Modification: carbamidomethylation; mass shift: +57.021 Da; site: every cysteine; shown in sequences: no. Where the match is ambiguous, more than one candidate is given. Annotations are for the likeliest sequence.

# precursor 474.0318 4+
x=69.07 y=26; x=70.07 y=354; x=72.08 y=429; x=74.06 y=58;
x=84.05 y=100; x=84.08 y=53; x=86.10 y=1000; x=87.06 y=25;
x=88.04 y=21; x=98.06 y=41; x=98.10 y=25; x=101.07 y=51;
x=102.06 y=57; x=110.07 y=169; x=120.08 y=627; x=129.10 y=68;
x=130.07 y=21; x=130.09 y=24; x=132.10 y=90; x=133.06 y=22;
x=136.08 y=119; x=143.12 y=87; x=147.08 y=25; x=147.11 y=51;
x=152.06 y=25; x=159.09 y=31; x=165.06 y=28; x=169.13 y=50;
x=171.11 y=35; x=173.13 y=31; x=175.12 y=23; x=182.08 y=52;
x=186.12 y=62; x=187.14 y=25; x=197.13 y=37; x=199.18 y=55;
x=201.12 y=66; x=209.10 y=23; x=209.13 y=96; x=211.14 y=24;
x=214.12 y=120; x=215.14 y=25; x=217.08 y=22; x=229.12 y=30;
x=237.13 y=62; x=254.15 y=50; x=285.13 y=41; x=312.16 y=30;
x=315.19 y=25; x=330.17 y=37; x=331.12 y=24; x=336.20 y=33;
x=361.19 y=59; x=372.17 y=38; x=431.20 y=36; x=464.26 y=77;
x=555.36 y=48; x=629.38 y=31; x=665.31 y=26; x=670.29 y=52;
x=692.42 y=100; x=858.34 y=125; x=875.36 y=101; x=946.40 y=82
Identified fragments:
ion	m/z
y1 +R	175.12
y5	555.36
y6 +H	692.42
b2 +VH	237.13
b3 +V	336.20
b4 +Q	464.26
int GL-CO	143.12
int PV-CO	169.13
int GL	171.11
int IT-CO	187.14
int PV	197.13
int DL-CO	201.12
int LP	211.14
int IT	215.14
int TD	217.08
int DL	229.12
int ITD-H2O	312.16
int ITD	330.17
imm. P	70.07
imm. V	72.08
imm. T	74.06
imm. Q-NH3	84.05
imm. L/I	86.10
imm. D	88.04
imm. Q	101.07
imm. H	110.07
Interpretation: VHVQPVITDLVHGLLPR
Confidence in the match: very likely, 90%
PTMs: none; Chemical formula: C87H145N25O22; Calculated monoisotopic mass: 1892.0996 Da; Mass error: -0.8 ppm; Matched intensity: 55%; Neutral mass: 1892.098 Da; Order not fixed by the main ion series: V1-H2, P5-V11, G13-P16

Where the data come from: Organism(s): Mus musculus. Sample conditions: strain: NOD; material: pancreatic islets. Proteolysis: trypsin. These spectra were measured on timsTOF. The software merged each recognised isotope cluster into one peak at charge 1.